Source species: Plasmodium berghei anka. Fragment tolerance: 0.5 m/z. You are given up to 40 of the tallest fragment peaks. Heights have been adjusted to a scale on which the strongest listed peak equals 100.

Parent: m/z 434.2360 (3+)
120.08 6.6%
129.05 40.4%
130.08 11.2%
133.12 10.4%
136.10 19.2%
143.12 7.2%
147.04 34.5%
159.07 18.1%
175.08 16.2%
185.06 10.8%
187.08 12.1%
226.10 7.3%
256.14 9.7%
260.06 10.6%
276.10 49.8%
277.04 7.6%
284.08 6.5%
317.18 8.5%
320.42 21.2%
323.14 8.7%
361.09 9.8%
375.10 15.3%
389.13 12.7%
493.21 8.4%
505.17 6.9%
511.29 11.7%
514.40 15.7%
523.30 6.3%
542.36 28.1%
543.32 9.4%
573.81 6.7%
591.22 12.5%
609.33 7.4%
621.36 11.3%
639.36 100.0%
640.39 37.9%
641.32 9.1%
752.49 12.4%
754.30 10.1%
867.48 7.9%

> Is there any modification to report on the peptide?
Modified: yes (carbamidomethylation on C4).

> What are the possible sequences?
SSVC(cam)DIPPKGLK 0.99

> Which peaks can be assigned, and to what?
129.05 y1-H2O | 147.04 y1 | 159.07 y3^2 | 175.08 b2 | 256.14 b3-H2O | 260.06 y2 | 317.18 y3 | 320.42 y6^2 | 493.21 b9^2 | 505.17 y9-H2O^2 | 514.40 y9^2 | 542.36 y5 | 543.32 y5 isotope | 639.36 y6 | 640.39 y6 isotope | 752.49 y7 | 867.48 y8